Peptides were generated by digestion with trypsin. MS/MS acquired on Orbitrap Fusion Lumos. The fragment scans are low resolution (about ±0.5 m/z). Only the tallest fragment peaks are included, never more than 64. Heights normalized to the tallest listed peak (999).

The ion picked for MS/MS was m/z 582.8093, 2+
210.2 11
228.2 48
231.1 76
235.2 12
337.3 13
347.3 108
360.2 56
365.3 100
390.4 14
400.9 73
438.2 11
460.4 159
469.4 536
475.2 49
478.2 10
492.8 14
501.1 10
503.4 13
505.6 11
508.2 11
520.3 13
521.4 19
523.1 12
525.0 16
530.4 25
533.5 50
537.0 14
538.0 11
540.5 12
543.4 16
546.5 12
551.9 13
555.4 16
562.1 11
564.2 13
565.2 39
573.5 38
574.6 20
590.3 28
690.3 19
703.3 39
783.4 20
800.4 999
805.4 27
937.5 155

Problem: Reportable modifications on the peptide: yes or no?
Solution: No, there is none to report.

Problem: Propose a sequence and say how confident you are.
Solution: VKHPIDDGQR
Reliability: 99%
Runners-up: none

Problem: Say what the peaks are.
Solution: 228.2 = b2, 347.3 = b3-H2O, 360.2 = y3, 365.3 = b3, 400.9 = y7^2+, 460.4 = y8-H2O^2+, 469.4 = y8^2+, 475.2 = y4, 533.5 = y9^2+, 590.3 = y5, 703.3 = y6, 783.4 = y7-NH3, 800.4 = y7, 805.4 = b7, 937.5 = y8